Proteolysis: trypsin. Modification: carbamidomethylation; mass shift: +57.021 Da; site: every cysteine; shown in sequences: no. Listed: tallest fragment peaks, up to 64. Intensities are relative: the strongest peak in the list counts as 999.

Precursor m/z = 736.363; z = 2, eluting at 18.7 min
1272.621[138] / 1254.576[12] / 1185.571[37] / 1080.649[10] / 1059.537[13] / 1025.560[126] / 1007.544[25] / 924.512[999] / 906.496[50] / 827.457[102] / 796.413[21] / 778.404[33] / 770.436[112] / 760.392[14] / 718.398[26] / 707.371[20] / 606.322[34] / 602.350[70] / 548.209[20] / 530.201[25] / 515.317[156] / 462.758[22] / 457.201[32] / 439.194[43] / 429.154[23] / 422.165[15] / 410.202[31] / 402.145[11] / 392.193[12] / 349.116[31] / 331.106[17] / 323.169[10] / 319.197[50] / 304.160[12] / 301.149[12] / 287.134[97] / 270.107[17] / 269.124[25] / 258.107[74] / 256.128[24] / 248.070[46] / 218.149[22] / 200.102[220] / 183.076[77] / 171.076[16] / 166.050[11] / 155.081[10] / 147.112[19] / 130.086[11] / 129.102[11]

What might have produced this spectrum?
AQSCTPGPASPVTAK - 99%

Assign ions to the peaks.
147.112 -> y1 | 218.149 -> y2 | 319.197 -> y3 | 515.317 -> y5 | 602.350 -> y6 | 770.436 -> y8 | 827.457 -> y9 | 924.512 -> y10 | 462.758 -> y10++ | 1025.560 -> y11 | 1272.621 -> y13 | 200.102 -> b2 | 287.134 -> b3 | 548.209 -> b5 | 1254.576 -> b13 | 129.102 -> y1-H2O | 130.086 -> y1-NH3 | 906.496 -> y10-H2O | 1007.544 -> y11-H2O | 183.076 -> b2-NH3 | 269.124 -> b3-H2O | 270.107 -> b3-NH3 | 429.154 -> b4-H2O | 530.201 -> b5-H2O | 155.081 -> internal PG | 248.070 -> internal SC | 256.128 -> internal TPG | 323.169 -> internal PGPA | 331.106 -> internal SCT-H2O | 349.116 -> internal SCT | 410.202 -> internal PGPAS

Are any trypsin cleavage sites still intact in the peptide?
None.

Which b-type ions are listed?
b2, b3, b5 and b13.

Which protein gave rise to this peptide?
Uncharacterized protein (SMACR_09998, A0A8S8ZAU1), residues 22 to 36.

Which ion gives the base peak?
Ion: y10. m/z: 924.512. Corresponds to the last 10 residues (PGPASPVTAK), charge 1+.